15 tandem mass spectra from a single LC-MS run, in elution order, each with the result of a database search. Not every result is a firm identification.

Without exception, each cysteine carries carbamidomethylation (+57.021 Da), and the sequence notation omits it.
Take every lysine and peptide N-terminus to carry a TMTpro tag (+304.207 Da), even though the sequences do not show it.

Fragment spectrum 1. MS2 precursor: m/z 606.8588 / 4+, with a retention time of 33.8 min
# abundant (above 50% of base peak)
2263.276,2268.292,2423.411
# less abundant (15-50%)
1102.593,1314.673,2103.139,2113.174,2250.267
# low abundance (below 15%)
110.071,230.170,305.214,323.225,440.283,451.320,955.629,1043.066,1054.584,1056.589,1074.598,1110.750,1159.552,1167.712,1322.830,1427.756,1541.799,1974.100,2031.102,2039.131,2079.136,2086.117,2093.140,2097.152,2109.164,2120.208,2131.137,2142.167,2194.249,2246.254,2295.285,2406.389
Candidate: NRPSSAANPDLNKK
Match probability: 0.90
Matched peaks: y1 at 451.320, y4 at 1110.750, y6 at 1322.830, b8 at 1102.593, b10 at 1314.673, b11 at 1427.756, b12 at 1541.799, b13 at 1974.100, a8 at 1074.598, cleaved tag at 305.214

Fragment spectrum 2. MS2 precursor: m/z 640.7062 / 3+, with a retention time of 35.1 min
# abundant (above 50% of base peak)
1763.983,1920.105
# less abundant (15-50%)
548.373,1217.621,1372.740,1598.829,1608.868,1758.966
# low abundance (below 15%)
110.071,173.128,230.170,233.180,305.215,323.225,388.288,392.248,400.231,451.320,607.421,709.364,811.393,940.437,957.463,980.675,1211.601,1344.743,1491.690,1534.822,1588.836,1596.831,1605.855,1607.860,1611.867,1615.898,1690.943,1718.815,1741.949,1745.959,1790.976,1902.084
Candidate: SMSSNEKPK
Match probability: 0.90
Matched peaks: y1 at 451.320, y2 at 548.373, y3 at 980.675, b1 at 392.248, b5 at 811.393, b6 at 940.437, b7 at 1372.740, a7 at 1344.743, p at 1920.105, cleaved tag at 305.215

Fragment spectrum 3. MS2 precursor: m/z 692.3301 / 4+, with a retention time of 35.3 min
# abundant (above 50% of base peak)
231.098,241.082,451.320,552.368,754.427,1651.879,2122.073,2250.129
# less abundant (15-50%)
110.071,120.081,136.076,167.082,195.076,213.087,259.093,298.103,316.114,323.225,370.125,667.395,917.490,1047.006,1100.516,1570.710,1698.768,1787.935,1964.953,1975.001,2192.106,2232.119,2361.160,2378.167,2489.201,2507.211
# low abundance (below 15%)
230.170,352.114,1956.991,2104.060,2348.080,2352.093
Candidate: EEEEGAFGEHGSQGTYSDTK
Match probability: 0.90
Matched peaks: y1 at 451.320, y2 at 552.368, y3 at 667.395, y4 at 754.427, y5 at 917.490, internal EEG-H2O at 298.103, internal EEG at 316.114, imm. H at 110.071, imm. F at 120.081, imm. Y at 136.076

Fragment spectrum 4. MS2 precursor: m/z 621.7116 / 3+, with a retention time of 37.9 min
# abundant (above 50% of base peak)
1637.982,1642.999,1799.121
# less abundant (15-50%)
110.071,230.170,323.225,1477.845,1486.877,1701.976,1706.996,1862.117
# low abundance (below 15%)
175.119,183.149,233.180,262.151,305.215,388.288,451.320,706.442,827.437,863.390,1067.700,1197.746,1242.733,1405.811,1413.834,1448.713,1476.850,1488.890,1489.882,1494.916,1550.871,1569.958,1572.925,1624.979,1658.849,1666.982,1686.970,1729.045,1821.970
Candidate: M[+15.9949]LTEQGKK
Match probability: 0.90
Matched peaks: y1 at 451.320, y5 at 1197.746, y7²⁺ at 706.442, cleaved tag at 305.215

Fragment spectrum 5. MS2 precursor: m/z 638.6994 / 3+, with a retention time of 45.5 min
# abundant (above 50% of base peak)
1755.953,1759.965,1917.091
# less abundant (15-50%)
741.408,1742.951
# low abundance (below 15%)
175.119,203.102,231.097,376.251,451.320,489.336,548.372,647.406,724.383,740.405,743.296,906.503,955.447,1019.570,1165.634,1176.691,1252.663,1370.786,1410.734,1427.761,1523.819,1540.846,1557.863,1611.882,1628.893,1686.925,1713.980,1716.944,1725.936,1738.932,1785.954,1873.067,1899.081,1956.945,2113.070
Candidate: ALGTSGNLRPGPSGGLR
Match probability: 0.90
Matched peaks: y1 at 175.119, y8 at 740.405, b1 at 376.251, b2 at 489.336, b4 at 647.406

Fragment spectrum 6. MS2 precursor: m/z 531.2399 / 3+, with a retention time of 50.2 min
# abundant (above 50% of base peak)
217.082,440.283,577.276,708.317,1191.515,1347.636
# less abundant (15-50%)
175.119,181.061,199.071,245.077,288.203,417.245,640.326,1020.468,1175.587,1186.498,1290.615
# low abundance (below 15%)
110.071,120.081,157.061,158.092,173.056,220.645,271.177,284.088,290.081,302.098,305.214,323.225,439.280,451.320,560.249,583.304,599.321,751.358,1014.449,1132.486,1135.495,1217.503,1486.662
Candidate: DEGDYMCELR
Match probability: 0.99
Matched peaks: y1 at 175.119, y2 at 288.203, y3 at 417.245, y4 at 577.276, y5 at 708.317, y1-NH3 at 158.092, y2-NH3 at 271.177, y4-NH3 at 560.249, internal EGD-H2O at 284.088, internal EGD at 302.098, cleaved tag at 305.214

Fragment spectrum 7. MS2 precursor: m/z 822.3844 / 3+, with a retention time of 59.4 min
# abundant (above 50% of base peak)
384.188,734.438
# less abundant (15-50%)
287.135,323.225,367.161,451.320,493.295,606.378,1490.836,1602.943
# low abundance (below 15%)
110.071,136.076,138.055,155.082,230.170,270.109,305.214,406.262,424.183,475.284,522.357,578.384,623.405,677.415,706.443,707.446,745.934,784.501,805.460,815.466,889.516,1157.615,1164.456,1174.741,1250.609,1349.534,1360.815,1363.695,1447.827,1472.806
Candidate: TSLQPGPGDSESGSYEANPPGN
Match probability: 0.90
Matched peaks: y3 at 287.135, y4 at 384.188, b1 at 406.262, b2 at 493.295, b3 at 606.378, b4 at 734.438, b9 at 1157.615, y3-NH3 at 270.109, y4-NH3 at 367.161, b2-H2O at 475.284, a3 at 578.384, a4 at 706.443, internal PG at 155.082, internal PGPGD at 424.183, imm. Y at 136.076, cleaved tag at 305.214

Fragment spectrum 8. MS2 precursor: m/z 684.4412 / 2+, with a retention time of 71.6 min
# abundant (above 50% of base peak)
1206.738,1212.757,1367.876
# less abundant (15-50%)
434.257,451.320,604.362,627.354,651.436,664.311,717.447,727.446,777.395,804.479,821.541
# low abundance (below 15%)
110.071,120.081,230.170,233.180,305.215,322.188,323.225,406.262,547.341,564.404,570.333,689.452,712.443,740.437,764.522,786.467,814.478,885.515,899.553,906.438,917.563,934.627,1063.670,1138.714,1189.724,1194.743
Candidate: ELGLSIK
Match probability: 0.50
Runners-up: ELGISLK 0.50
Matched peaks (best match): y1 at 451.320, y2 at 564.404, y3 at 651.436, y4 at 764.522, y5 at 821.541, y6 at 934.627, b1 at 434.257, b2 at 547.341, b3 at 604.362, b4 at 717.447, b5 at 804.479, b6 at 917.563, b5-H2O at 786.467, b6-H2O at 899.553, a1 at 406.262, a4 at 689.452, p at 1367.876, cleaved tag at 305.215

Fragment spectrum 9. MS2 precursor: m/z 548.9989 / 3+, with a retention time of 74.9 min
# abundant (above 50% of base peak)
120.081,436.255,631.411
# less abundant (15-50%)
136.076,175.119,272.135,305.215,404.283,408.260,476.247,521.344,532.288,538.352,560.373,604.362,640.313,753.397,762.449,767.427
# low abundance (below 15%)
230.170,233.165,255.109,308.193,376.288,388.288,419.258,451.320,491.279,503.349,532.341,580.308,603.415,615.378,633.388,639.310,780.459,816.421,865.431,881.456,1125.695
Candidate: GELYIGGLSK
Match probability: 0.90
Matched peaks: y1 at 451.320, y2 at 538.352, b2 at 491.279, b3 at 604.362, b4 at 767.427, imm. Y at 136.076, cleaved tag at 305.215
Probable second peptide in the scan: VVGAMQLYSVDR, charge 3, m/z 547.97; its peaks: y1 at 175.119, y4 at 476.247, b2 at 503.349, b3 at 560.373, b4 at 631.411, y5 at 639.310, b5 at 762.449

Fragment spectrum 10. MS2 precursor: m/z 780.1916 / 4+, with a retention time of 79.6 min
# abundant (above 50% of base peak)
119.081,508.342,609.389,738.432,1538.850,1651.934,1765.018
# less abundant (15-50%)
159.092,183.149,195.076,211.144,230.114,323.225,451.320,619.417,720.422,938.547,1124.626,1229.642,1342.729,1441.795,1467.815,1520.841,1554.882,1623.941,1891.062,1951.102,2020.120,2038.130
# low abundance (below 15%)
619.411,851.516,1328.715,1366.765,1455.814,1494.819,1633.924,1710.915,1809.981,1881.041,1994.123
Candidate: TQPIVLGTASADHTALLWSIETGK
Match probability: 0.90
Matched peaks: y1 at 451.320, y2 at 508.342, y3 at 609.389, y4 at 738.432, y5 at 851.516, y6 at 938.547, y7 at 1124.626, b16 at 1881.041, b17 at 1994.123, y4-H2O at 720.422, b12-NH3 at 1441.795, internal GTA at 230.114, imm. W at 159.092

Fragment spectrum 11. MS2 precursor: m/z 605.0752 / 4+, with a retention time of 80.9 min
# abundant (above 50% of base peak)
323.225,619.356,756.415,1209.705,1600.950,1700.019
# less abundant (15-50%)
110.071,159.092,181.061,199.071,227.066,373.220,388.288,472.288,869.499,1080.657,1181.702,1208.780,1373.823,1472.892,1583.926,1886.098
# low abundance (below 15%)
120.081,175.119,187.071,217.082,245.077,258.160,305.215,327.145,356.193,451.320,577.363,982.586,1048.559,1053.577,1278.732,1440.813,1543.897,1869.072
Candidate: EDEGTWVQVSLLHFVPTR
Match probability: 0.90
Matched peaks: y1 at 175.119, y3 at 373.220, y4 at 472.288, y5 at 619.356, y6 at 756.415, y7 at 869.499, y8 at 982.586, y3-NH3 at 356.193, y11-H2O at 1278.732, imm. H at 110.071, imm. F at 120.081, imm. W at 159.092, cleaved tag at 305.215

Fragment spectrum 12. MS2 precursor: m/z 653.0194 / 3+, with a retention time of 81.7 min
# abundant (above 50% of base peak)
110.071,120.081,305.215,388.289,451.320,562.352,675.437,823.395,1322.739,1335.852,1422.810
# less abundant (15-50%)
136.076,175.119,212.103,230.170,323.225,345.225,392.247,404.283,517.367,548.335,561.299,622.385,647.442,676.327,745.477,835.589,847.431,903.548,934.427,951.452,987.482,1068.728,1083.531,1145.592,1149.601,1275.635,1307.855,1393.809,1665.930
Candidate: VLLDEPPEEEDVLR
Match probability: 0.90
Matched peaks: y1 at 175.119, y9 at 1083.531, b1 at 404.283, b2 at 517.367, b4 at 745.477, cleaved tag at 305.215

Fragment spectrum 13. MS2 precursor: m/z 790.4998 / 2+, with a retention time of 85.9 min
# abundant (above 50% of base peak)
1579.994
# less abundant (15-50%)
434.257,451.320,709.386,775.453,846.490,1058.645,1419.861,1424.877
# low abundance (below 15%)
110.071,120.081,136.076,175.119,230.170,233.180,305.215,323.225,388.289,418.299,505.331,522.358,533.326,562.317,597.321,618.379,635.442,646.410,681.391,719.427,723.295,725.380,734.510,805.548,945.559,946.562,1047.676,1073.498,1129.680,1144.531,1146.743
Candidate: EVLEAVLAK
Match probability: 0.99
Matched peaks: y1 at 451.320, y2 at 522.358, y3 at 635.442, y4 at 734.510, y5 at 805.548, y7 at 1047.676, y8 at 1146.743, b1 at 434.257, b2 at 533.326, b3 at 646.410, b4 at 775.453, b5 at 846.490, b6 at 945.559, b7 at 1058.645, b8 at 1129.680, a2 at 505.331, p at 1579.994, cleaved tag at 305.215

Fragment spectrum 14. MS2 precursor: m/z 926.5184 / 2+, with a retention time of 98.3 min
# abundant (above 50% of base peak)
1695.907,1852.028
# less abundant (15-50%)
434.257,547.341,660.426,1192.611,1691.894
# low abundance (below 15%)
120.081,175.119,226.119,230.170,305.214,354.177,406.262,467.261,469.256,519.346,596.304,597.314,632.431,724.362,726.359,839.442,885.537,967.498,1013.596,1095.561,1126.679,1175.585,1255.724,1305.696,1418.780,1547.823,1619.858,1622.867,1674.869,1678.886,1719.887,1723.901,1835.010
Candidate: ELLPQQLEQFFR
Match probability: 0.99
Matched peaks: y1 at 175.119, y3 at 469.256, y4 at 597.314, y5 at 726.359, y6 at 839.442, y7 at 967.498, y8 at 1095.561, y9 at 1192.611, y10 at 1305.696, y11 at 1418.780, b1 at 434.257, b2 at 547.341, b3 at 660.426, b5 at 885.537, b6 at 1013.596, b7 at 1126.679, b8 at 1255.724, y9-NH3 at 1175.585, a1 at 406.262, a2 at 519.346, a3 at 632.431, p at 1852.028, internal PQ at 226.119, internal PQQ at 354.177, internal LPQQ at 467.261, internal PQQLE at 596.304, internal PQQLEQ at 724.362, imm. F at 120.081, cleaved tag at 305.214

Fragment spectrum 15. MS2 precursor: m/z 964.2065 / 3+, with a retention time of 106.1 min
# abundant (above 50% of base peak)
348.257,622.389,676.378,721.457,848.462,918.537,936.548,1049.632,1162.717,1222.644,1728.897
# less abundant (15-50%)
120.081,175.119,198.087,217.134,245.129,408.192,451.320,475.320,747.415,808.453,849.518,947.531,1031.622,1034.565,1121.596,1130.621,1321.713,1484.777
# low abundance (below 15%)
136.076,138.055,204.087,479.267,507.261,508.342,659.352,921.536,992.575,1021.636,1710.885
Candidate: GIFVQSLIPFYVTSSVTAPGSFLR
Match probability: 0.99
Matched peaks: y1 at 175.119, y6 at 676.378, y7 at 747.415, y8 at 848.462, y9 at 947.531, y10 at 1034.565, y11 at 1121.596, y12 at 1222.644, y13 at 1321.713, y14 at 1484.777, y16 at 1728.897, b2 at 475.320, b3 at 622.389, b4 at 721.457, b5 at 849.518, b6 at 936.548, b7 at 1049.632, b8 at 1162.717, y6-NH3 at 659.352, y16-H2O at 1710.885, b6-H2O at 918.537, b7-H2O at 1031.622, a7 at 1021.636, internal PF-CO at 217.134, internal PF at 245.129, internal PFY at 408.192, internal PFYV at 507.261, imm. F at 120.081, imm. Y at 136.076

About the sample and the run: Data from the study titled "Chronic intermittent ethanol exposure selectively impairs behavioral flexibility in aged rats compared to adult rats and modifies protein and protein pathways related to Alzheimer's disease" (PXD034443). The sample was obtained from Rattus norvegicus. Digested with trypsin. MS/MS acquired on Q Exactive HF.